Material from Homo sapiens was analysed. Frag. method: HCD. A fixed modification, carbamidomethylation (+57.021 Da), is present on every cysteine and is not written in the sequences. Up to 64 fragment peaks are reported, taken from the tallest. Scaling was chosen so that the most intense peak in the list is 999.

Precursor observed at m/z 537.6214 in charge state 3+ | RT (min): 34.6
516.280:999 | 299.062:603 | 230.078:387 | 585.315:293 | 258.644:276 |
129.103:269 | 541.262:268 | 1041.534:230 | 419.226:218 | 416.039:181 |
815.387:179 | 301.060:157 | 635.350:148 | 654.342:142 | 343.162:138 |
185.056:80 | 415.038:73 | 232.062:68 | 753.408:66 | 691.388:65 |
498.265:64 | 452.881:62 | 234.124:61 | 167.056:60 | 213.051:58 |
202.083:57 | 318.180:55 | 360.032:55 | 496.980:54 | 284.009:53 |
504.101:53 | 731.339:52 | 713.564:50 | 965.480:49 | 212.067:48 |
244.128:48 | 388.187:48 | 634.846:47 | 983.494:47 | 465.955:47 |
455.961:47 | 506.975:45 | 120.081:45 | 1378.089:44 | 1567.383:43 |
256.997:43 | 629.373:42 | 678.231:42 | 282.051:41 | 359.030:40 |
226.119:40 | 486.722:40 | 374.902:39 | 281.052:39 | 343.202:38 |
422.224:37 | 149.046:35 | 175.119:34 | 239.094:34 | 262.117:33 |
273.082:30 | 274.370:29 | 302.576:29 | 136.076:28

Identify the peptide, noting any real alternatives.
DNLVKGPEELPTGNK
Probability: 99%

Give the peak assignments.
318.180	y3
419.226	y4
516.280	y5
258.644	y5 2+
629.373	y6
1041.534	y10
585.315	y11 2+
634.846	y12 2+
691.388	y13 2+
230.078	b2
343.162	b3
129.103	y1-H2O
244.128	y2-NH3
498.265	y5-H2O
212.067	b2-H2O
213.051	b2-NH3
202.083	a2